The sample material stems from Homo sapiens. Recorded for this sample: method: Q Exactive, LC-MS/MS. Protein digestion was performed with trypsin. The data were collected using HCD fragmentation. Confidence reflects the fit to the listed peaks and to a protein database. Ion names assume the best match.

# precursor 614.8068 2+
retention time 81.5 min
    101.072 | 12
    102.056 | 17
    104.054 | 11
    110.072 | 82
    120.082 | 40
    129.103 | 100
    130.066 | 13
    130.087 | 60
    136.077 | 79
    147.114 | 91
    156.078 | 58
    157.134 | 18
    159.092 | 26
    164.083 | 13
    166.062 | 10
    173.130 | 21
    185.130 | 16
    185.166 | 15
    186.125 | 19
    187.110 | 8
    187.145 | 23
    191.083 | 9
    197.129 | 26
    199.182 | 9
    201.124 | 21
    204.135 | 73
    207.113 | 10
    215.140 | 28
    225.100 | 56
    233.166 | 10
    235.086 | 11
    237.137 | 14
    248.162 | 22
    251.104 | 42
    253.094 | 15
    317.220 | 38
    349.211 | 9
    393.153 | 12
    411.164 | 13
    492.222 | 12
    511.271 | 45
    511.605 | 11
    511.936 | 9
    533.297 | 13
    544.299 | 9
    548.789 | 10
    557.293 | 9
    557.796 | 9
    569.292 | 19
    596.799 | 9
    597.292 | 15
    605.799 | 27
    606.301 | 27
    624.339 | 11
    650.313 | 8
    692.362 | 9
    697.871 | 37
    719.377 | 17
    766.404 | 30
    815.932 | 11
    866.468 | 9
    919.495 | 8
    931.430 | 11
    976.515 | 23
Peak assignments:
y1: 147.114
y2: 204.135
y3: 317.220
y5: 533.297
y6: 719.377
y8: 919.495
y9: 976.515
y10++: 557.293
b2: 253.094
b4: 411.164
y1-H2O: 129.103
y1-NH3: 130.087
y2-H2O: 186.125
y2-NH3: 187.110
b2-H2O: 235.086
b4-H2O: 393.153
b5-H2O: 492.222
a2: 225.100
p-H2O++: 605.799
E immonium: 102.056
H immonium: 110.072
W immonium: 159.092
y10++ M+1: 557.796
p-H2O++ M+1: 606.301
Peptide candidates:
  N(deam)HGTVWSEIGK [99%]
Modifications: deamidation on N1
Chemical formula: C54H81N15O18
Calculated monoisotopic mass: 1227.5884 Da
Precursor error: +8.7 ppm
Bond coverage: 9 of 10
From protein: Cytochrome P450 20A1 (CYP20A1, Q6UW02)
Position in protein: 197-207
Taxon: Homo sapiens
Measured neutral mass: 1227.599 Da
Order not shown by the fragments: S7-E8